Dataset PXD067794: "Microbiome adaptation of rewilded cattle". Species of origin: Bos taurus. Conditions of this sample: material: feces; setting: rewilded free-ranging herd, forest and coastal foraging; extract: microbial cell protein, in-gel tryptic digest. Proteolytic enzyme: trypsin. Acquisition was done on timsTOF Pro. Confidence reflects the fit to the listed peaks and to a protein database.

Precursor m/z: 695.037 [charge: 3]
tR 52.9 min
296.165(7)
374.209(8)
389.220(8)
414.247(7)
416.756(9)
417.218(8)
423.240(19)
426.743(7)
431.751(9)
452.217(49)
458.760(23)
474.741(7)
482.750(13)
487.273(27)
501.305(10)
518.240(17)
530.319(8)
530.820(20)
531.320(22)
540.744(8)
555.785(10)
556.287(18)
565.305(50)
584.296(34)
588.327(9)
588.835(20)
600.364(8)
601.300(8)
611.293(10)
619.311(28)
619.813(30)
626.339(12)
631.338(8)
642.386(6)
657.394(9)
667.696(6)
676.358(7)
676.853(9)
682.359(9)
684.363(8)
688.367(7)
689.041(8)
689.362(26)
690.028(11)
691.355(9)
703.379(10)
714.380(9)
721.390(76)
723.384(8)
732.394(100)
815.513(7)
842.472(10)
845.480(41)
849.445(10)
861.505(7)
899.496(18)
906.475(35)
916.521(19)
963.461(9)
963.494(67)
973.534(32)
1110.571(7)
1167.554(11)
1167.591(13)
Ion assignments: 389.22: y3 +LAW, 1110.57: y10, 1167.55: y11 +G, 845.48: b8, 916.52: b9 +A, 973.53: b10 +G, 689.36: prec-NH3³⁺
Leading candidate: LVVADLFSAGMVTTSTTLAW [toss-up, 60%]